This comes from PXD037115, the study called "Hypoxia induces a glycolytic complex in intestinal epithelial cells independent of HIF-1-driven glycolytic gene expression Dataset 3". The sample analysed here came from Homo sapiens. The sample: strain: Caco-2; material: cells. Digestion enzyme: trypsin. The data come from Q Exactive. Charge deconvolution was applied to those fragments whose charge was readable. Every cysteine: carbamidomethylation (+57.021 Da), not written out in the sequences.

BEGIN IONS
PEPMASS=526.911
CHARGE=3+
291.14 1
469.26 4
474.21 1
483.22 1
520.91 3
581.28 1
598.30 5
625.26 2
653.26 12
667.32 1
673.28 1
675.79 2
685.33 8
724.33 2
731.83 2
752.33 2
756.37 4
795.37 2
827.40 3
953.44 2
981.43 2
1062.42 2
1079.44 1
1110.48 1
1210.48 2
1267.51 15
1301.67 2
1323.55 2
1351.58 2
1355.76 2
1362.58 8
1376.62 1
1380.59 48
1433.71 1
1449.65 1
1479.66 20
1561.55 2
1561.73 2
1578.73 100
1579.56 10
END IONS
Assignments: 469.26 (y3 +FFR), 598.30 (y4 +E), 685.33 (y5 +S), 756.37 (y6 +A), 827.40 (y7 +A), 1079.44 (y9 +D(ca)V), 1210.48 (y10 +M), 1267.51 (y11 +G), 1380.59 (y12 +I), 1479.66 (y13 +V), 653.26 (b6), 752.33 (b7 +V), 981.43 (b10 +AAS), 1110.48 (b11 +E), 581.28 (y4-NH3), 291.14 (y4-NH3++), 667.32 (y5-H2O), 1062.42 (y9-NH3), 625.26 (y11-H2O++), 1362.58 (y12-H2O), 953.44 (a10), 520.91 (p-H2O+++), 1578.73 (p)
Putative peptide: VVIGMDVAASEFFR with a calcium ion in place of two protons (+37.947 Da); the site is not settled
Confidence: highly likely, 90%
Neutral mass: 1577.711 Da